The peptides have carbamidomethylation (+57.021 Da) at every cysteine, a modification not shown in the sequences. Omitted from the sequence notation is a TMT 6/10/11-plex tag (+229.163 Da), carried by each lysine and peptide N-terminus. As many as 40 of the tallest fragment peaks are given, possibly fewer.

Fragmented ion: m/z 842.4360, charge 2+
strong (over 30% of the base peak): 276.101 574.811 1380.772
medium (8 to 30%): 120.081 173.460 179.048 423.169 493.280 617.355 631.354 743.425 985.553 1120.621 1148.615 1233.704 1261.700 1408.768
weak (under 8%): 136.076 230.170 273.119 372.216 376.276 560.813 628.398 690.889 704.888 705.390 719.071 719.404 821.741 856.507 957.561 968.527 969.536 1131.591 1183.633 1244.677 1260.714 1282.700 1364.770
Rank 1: RLEDLEYLFPC
P(correct): 99%
Alternatives: none found
Modified residues: only the fixed ones
Elemental formula: C74[13C]4H119N16[15N]O22S
Calculated mass: 1682.8541 Da
Share of listed intensity explained: 85%
Observed mass: 1682.857 Da
Residues the ladder does not order: R1-E3
What each peak is: imm(F) = 120.081, imm(Y) = 136.076, y1 = 179.048, tag ion = 230.170, y2 = 276.101, y3 = 423.169, b6(2+) = 493.280, b7(2+) = 574.811, b3 = 628.398, b8(2+) = 631.354, b9(2+) = 704.888, b9(2+)+i = 705.390, b4 = 743.425, b5 = 856.507, a6 = 957.561, b6-NH3 = 968.527, b6 = 985.553, a7 = 1120.621, b7-NH3 = 1131.591, b7 = 1148.615, a8 = 1233.704, b8-NH3 = 1244.677, b8 = 1261.700, a9 = 1380.772, b9 = 1408.768

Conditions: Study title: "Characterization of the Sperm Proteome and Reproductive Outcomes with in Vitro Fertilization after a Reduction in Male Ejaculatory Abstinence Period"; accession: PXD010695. Species sampled: Homo sapiens. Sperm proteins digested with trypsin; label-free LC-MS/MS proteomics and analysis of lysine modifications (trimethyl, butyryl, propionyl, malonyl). Recorded for this sample: material: sperm from semen; clinical group: normal. enzyme=trypsin. Measured on Orbitrap Fusion (HCD).